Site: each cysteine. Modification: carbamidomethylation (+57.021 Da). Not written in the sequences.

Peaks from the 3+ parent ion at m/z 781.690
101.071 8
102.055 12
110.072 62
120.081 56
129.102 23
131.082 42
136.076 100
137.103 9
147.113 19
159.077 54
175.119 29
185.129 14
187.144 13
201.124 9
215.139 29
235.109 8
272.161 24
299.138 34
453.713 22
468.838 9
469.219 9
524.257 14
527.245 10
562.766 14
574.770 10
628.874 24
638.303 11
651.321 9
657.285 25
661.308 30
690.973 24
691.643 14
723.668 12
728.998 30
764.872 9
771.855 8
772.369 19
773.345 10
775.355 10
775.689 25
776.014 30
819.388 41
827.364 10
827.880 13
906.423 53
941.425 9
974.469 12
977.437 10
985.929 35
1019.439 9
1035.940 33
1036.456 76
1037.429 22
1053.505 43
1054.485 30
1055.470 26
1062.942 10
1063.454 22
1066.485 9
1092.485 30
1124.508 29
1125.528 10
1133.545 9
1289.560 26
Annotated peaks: 175.119 y1; 524.257 y3; 661.308 y4; 819.388 y6; 906.423 y7; 453.713 y7(2+); 1053.505 y8; 527.245 y8(2+); 1124.508 y9; 562.766 y9(2+); 985.929 y17(2+); 1036.456 y18(2+); 728.998 y19(3+); 159.077 b2; 272.161 b3; 827.364 b8; 131.082 a2; 775.689 precursor-H2O(3+); 776.014 precursor-NH3(3+); 185.129 AL internal; 187.144 LT-CO internal; 215.139 LT internal; 235.109 YA internal; 110.072 Imm-H; 120.081 Imm-F; 136.076 Imm-Y
Plausible peptides:
* SALTSDN[Deamidated]HGATYAFSGTHYWR (80%)
* SALTSDNHGATYAFSGTHYWR as its M+1 isotope (15%)
A deamidated peptide is hard to tell from a heavier isotope of the unmodified one.
From protein: Hemopexin (HPX, P02790); Protein positions: 264-284; Protein's organism: Homo sapiens

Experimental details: The specimen is from Homo sapiens. Conditions of this sample: material: formalin-fixed paraffin-embedded tumor tissue; clinical group: diffuse large B-cell lymphoma; mixed: patient tumor and super-SILAC cell line standard; extract: tryptic peptides, strong anion exchange fractionation. Precursors were fragmented using HCD.